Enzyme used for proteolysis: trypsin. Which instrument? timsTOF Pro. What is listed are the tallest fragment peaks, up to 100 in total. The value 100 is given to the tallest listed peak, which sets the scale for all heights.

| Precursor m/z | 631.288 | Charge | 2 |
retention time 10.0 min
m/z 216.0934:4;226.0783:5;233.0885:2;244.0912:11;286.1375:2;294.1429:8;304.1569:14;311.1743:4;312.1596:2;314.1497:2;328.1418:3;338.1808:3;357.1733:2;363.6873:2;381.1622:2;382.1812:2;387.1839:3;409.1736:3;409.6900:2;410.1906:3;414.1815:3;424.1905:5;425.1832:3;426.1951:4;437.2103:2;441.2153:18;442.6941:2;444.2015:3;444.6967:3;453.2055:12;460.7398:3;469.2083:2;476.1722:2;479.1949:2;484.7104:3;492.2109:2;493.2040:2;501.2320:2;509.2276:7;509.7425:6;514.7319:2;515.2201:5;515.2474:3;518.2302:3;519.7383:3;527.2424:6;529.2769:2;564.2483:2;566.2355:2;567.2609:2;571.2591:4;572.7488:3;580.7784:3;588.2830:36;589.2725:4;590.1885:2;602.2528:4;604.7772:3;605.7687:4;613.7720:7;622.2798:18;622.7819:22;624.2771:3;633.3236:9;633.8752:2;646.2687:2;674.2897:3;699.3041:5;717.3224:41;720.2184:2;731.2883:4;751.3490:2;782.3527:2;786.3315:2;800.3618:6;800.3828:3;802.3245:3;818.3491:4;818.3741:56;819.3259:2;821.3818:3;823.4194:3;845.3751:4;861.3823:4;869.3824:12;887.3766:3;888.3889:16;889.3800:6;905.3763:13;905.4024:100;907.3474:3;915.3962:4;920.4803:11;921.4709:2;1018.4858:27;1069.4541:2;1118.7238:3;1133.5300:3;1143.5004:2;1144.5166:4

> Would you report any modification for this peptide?
None to report.

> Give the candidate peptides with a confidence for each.
ENISTEFHER 99%

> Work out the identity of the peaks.
216.0934 is a2; 226.0783 is b2-H2O; 244.0912 is b2; 304.1569 is y2; 357.1733 is b3; 409.6900 is y6^2; 424.1905 is y3-NH3; 426.1951 is b4-H2O; 441.2153 is y3; 444.2015 is b4; 444.6967 is y7-NH3^2; 453.2055 is y7^2; 501.2320 is y8-NH3^2; 509.7425 is y8^2; 515.2201 is TEFH internal; 527.2424 is b5-H2O; 571.2591 is y4-NH3; 588.2830 is y4; 622.2798 is parent-H2O^2; 622.7819 is parent-NH3^2; 674.2897 is b6; 699.3041 is y5-H2O; 717.3224 is y5; 800.3618 is y6-H2O; 818.3741 is y6; 888.3889 is y7-NH3; 905.4024 is y7; 1018.4858 is y8; 1069.4541 is b9-H2O

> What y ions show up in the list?
y2, y3, y4, y5, y6, y7 and y8.

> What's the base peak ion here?
Ion y7 is the peak at m/z 905.4024: the last 7 residues (STEFHER), charge 1+.